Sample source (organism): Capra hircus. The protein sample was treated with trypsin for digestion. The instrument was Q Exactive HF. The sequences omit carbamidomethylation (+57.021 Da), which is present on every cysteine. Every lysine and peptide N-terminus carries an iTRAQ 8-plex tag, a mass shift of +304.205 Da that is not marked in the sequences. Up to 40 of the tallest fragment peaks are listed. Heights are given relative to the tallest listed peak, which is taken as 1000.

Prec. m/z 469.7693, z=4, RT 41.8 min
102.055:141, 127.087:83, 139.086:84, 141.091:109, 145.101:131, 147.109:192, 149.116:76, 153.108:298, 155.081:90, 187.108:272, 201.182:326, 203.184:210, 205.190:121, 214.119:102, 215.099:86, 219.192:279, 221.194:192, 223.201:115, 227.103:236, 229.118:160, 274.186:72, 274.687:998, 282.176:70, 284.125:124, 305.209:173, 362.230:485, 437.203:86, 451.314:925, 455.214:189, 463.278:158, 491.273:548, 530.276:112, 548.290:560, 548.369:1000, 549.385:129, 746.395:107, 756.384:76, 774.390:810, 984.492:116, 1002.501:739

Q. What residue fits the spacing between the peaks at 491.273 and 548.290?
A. The step is 57.017; glycine (G) has residue mass 57.021 and matches it.

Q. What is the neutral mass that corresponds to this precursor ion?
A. Neutral mass: 1875.048 Da; formula: (m/z − 1.00728) × 4.

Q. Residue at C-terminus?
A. Lysine (K)

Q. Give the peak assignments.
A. 451.314 (y(1)), 548.369 (y(2)), 274.687 (y(2) 2+), 362.230 (b(1)), 491.273 (b(2)), 548.290 (b(3)), 774.390 (b(5)), 1002.501 (b(7)), 530.276 (b(3)-H2O), 756.384 (b(5)-H2O), 984.492 (b(7)-H2O), 463.278 (a(2)), 746.395 (a(5)), 127.087 (internal GP-CO), 155.081 (internal GP), 187.108 (internal DV-CO), 214.119 (internal VN), 215.099 (internal DV), 227.103 (internal PE), 229.118 (internal LD), 102.055 (imm(E)), 305.209 (intact tag)

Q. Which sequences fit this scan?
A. GEGPELDVNLPK, secure

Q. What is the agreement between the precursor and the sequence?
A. With a calculated m/z of 469.7714, the error comes to -4.4 ppm.

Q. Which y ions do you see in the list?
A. y1 and y2.

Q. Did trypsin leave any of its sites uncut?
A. None present.